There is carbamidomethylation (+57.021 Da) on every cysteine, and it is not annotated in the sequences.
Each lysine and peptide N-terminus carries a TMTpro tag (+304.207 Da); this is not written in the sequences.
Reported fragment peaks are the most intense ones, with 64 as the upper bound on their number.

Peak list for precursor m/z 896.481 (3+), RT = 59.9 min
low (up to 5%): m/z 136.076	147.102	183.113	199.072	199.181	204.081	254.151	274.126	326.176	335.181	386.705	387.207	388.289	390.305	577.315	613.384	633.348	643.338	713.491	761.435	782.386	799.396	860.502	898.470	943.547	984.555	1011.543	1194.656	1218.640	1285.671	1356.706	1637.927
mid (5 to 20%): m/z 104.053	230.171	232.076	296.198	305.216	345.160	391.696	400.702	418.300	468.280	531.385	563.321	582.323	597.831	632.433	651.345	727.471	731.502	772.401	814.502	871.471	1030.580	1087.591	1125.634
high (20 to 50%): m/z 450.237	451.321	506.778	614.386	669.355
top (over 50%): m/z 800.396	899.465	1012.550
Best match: YNSMVLICALMGSESLYK
Conf.: confident
Alternative assignments: -
Theoretical neutral mass: 2686.4029 Da
Bonds covered: 17 of 17
Taxon: Mus musculus
Observed mass: 2686.421 Da
Order not shown by the fragments: none
Fragment matches: 451.321 -> y1; 614.386 -> y2; 727.471 -> y3; 814.502 -> y4; 943.547 -> y5; 1030.580 -> y6; 1087.591 -> y7; 1218.640 -> y8; 468.280 -> b1; 582.323 -> b2; 669.355 -> b3; 800.396 -> b4; 899.465 -> b5; 1012.550 -> b6; 1125.634 -> b7; 1285.671 -> b8; 1356.706 -> b9; 651.345 -> b3-H2O; 782.386 -> b4-H2O; 772.401 -> a4; 871.471 -> a5; 984.555 -> a6; 204.081 -> internal CA-CO; 232.076 -> internal CA; 274.126 -> internal IC; 345.160 -> internal ICA; 387.207 -> internal LIC; 104.053 -> imm. M; 136.076 -> imm. Y; 305.216 -> cleaved tag

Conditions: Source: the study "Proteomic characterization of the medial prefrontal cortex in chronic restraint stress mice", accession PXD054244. Sample organism: Mus musculus. Sample conditions: material: medial prefrontal cortex. The proteins underwent trypsin digestion. Measured on Orbitrap Fusion Lumos.